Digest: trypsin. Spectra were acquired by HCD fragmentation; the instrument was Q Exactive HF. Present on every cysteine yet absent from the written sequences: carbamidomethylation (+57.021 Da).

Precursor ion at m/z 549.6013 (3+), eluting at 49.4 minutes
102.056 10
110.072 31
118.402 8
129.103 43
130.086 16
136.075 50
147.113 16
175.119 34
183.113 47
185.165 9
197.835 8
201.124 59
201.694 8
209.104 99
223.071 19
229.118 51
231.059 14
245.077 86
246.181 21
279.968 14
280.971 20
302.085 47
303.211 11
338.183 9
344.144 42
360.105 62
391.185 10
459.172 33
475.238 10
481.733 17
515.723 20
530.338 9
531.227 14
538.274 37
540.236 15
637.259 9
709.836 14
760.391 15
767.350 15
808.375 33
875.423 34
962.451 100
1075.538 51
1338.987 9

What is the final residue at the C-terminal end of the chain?
The residue is lysine (K).

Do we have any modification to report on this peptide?
None.

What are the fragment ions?
y(1) +K	147.113
y(2) +R	303.211
y(4) +QV	530.338
y(6) +DD	760.391
y(7) +D	875.423
y(8) +S	962.451
y(8)++	481.733
y(9) +L	1075.538
y(9)++	538.274
y(12)++ +DEV	709.836
y(13)++ +D	767.350
b(2) +LD	229.118
b(3) +D	344.144
y(1)-H2O	129.103
y(1)-NH3	130.086
a(2)	201.124
internal-DDE	360.105
internal-DDEV	459.172
immonium E	102.056

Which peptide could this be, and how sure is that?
{"LDDEVLSDDDQVRK": "99%"}